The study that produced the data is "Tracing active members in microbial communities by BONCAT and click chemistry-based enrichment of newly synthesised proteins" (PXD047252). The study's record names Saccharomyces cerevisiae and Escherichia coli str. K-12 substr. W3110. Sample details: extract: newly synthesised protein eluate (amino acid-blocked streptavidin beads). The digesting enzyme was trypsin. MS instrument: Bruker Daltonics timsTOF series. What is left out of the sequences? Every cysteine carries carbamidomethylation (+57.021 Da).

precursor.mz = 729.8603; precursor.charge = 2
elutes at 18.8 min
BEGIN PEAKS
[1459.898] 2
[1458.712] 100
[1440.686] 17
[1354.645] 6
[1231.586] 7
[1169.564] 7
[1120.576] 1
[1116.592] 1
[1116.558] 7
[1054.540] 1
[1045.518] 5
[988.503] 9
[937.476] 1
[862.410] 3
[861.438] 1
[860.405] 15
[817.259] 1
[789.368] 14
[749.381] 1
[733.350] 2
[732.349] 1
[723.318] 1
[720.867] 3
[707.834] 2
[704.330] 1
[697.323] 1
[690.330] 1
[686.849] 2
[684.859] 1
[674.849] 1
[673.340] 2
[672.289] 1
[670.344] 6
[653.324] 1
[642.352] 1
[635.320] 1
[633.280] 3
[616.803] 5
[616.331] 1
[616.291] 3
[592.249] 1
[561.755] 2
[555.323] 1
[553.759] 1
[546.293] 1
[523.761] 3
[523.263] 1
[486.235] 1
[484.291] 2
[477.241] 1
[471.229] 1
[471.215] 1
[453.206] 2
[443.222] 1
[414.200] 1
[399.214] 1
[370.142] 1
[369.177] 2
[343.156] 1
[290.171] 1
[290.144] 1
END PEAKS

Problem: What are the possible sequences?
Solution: NLDAGKAGVEVDDR
How sure: 99%
Close rivals: none

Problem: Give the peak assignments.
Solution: y2 at 290.144, b3 at 343.156, b4 at 414.200, a5 at 443.222, b5-18 at 453.206, b5 at 471.215, y4-18 at 486.235, y10^2 at 523.263, y12^2 at 616.291, y5 at 633.280, a7 at 642.352, b7-17 at 653.324, b7 at 670.344, y6 at 732.349, y7 at 789.368, y8 at 860.405, b10-18 at 937.476, y9 at 988.503, y10 at 1045.518, b11 at 1054.540, y11 at 1116.558, b12 at 1169.564, y12 at 1231.586, parent at 1458.712

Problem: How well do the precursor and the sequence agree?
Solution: Error -3.4 ppm vs. calculated m/z 729.8628.